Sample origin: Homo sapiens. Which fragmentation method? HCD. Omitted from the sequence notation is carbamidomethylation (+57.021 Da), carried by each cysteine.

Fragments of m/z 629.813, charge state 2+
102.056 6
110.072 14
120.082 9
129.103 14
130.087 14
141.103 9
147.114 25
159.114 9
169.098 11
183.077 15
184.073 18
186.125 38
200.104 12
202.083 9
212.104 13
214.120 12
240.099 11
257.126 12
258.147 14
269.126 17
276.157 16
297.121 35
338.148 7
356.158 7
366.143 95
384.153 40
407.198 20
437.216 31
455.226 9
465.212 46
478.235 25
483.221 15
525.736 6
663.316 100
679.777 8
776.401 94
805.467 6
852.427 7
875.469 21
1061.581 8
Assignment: (pyro)-QAGGSVLGQAMEK - 99%
Modified residues: cyclisation to pyroglutamate on the N-terminus
Chemical formula: C52H87N15O19S
Monoisotopic mass: 1257.6023 Da
Bonds covered: 10 of 12
Protein's organism: Homo sapiens
Measured neutral mass: 1257.611 Da
Residues whose order the peaks leave open: Q1-A2, G8-Q9
Peak assignments:
102.056 6 E immonium
110.072 14 unassigned
120.082 9 unassigned
129.103 14 y1-H2O
130.087 14 y1-NH3
141.103 9 unassigned
147.114 25 y1
159.114 9 unassigned
169.098 11 unassigned
183.077 15 b2
184.073 18 int(GGS-H2O)
186.125 38 unassigned
200.104 12 int(QA)
202.083 9 int(GGS)
212.104 13 a3
214.120 12 unassigned
240.099 11 b3
257.126 12 int(GQA)
258.147 14 y2-H2O
269.126 17 a4
276.157 16 y2
297.121 35 b4
338.148 7 unassigned
356.158 7 a5
366.143 95 b5-H2O
384.153 40 b5
407.198 20 y3
437.216 31 unassigned
455.226 9 a6
465.212 46 b6-H2O
478.235 25 y4
483.221 15 b6
525.736 6 unassigned
663.316 100 y6
679.777 8 unassigned
776.401 94 y7
805.467 6 unassigned
852.427 7 b10
875.469 21 y8
1061.581 8 unassigned